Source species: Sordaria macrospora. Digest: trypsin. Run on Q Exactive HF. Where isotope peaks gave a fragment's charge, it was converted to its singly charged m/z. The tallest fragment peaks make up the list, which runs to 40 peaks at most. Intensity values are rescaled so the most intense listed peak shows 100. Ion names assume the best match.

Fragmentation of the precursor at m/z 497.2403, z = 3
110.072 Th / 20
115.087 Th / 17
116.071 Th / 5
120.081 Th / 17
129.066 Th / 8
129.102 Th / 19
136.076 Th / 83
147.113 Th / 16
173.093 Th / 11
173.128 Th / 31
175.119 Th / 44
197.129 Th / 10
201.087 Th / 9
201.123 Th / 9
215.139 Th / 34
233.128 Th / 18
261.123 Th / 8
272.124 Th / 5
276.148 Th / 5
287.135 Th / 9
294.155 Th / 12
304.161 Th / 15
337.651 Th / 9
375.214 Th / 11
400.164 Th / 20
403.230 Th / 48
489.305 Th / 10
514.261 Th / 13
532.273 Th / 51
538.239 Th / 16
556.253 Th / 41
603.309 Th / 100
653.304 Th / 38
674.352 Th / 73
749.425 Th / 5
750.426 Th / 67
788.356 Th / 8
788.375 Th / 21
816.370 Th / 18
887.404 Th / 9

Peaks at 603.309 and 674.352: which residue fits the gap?
Gap: 71.043 | Match: alanine (A) | Residue mass: 71.037

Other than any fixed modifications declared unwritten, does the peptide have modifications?
No, nothing to report.

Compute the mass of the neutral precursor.
It comes to 1488.699 Da, via (m/z − 1.00728) × 3.

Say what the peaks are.
175.119 y1 +R | 304.161 y2 +E | 403.230 y3 +V | 532.273 y4 +E | 603.309 y5 +A | 674.352 y6 +A | 294.155 b3 +GVH | 556.253 b5 +FD | 653.304 b6 +P | 816.370 b7 +Y | 887.404 b8 +A | 287.135 y2-NH3 | 514.261 y4-H2O | 276.148 b3-H2O | 538.239 b5-H2O | 129.102 a2 | 788.375 a7 | 173.093 internal AE-CO | 201.087 internal AE | 233.128 internal PY-CO | 261.123 internal PY | 272.124 internal AAE | 400.164 internal HFD | 110.072 imm. H | 120.081 imm. F | 136.076 imm. Y

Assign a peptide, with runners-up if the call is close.
GVHFDPYAAEVER, probability 99%